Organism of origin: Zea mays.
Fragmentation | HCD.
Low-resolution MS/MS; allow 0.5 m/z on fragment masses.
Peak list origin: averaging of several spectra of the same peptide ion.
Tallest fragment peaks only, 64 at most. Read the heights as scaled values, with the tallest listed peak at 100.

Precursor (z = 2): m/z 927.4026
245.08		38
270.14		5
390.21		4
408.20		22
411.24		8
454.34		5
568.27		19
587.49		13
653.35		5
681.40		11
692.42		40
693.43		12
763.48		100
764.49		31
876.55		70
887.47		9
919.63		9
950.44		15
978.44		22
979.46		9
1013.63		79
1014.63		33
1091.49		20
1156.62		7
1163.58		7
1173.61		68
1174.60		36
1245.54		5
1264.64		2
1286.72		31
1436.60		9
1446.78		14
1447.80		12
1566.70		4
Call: DEYC[+57.0215]LC[+57.0215]HLATGDMLR
Confidence: 99%
Modifications: carbamidomethylation on C4 and carbamidomethylation on C6 | Formula: C76H120N22O26S3 | Calculated mass: 1852.7906 Da | Intensity explained: 94% | Order not fixed by the main ion series: D1-E2, T10-M13, L14-R15
Explained peaks:
b2	245.08
y2-H2O	270.14
b3-H2O	390.21
b3	408.20
b4	568.27
y10^2+	587.49
a5	653.35
b5	681.40
y6	692.42
y6 13C	693.43
y7	763.48
y7 13C	764.49
y8	876.55
a7	950.44
b7	978.44
b7 13C	979.46
y9	1013.63
y9 13C	1014.63
b8	1091.49
y10-NH3	1156.62
y10	1173.61
y10 13C	1174.60
b10-H2O	1245.54
y11	1286.72
y12	1446.78
y12 13C	1447.80
b13	1566.70